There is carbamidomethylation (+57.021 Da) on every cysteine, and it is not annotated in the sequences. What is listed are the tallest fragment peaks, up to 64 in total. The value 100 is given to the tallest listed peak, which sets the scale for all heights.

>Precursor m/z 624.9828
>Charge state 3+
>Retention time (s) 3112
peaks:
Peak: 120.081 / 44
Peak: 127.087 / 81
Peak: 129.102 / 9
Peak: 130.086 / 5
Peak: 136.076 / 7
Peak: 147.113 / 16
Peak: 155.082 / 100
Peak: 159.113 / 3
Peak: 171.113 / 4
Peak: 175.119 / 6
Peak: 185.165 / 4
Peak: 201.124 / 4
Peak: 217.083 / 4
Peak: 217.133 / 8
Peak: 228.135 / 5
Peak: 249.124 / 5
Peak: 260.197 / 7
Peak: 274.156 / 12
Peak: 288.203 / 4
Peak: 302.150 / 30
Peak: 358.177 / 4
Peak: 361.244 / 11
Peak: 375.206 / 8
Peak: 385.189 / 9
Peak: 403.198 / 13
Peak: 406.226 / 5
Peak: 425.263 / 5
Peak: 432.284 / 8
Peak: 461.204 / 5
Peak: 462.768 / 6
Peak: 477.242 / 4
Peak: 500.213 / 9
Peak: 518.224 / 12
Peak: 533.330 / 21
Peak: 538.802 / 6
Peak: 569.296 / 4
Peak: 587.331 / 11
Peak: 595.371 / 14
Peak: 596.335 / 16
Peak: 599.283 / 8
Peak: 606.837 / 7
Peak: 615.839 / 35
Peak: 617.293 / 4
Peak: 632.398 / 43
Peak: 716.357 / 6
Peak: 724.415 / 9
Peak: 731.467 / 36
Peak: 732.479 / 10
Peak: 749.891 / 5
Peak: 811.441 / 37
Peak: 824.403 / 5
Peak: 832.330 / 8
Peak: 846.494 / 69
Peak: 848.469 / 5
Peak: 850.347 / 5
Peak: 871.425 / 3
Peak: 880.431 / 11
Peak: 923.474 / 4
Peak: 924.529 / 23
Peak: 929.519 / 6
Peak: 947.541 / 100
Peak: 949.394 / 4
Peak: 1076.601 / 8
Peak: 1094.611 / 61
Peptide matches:
1. IGGM[Oxidation]QMDTVLSEGLHLR [moderate, 80%]
2. IGGMQM[Oxidation]DTVLSEGLHLR [very weak, 10%]
The fragments leave the site open.
Measured neutral mass: 1871.927 Da
Peaks accounted for for the first candidate: 811.441 -> y7, 924.529 -> y8, 595.371 -> y5, 880.431 -> y16(2+), 724.415 -> y6, 832.330 -> b8-18, 462.768 -> y8(2+), 175.119 -> y1, 406.226 -> y7(2+), 850.347 -> b8, 749.891 -> y13(2+), 228.135 -> b3, 425.263 -> y3, 171.113 -> b2, 288.203 -> y2, 871.425 -> y16-18(2+)
Probable second peptide in the scan: GPFTDVVTATLK (2+, m/z 624.84): 147.113 -> y1, 155.082 -> b2, 260.197 -> y2, 302.150 -> b3, 361.244 -> y3, 403.198 -> b4, 432.284 -> y4, 518.224 -> b5, 533.330 -> y5, 617.293 -> b6, 632.398 -> y6, 731.467 -> y7, 846.494 -> y8, 947.541 -> y9, 1094.611 -> y10

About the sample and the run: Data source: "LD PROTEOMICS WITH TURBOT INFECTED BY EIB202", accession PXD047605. Sample source (organism): Scophthalmus maximus. Sample conditions: material: liver lipid droplets; time: 48 hours post-injection; treatment: PBS injection (control). The digesting enzyme was trypsin. MS2 spectra: HCD, acquired on Q Exactive HF.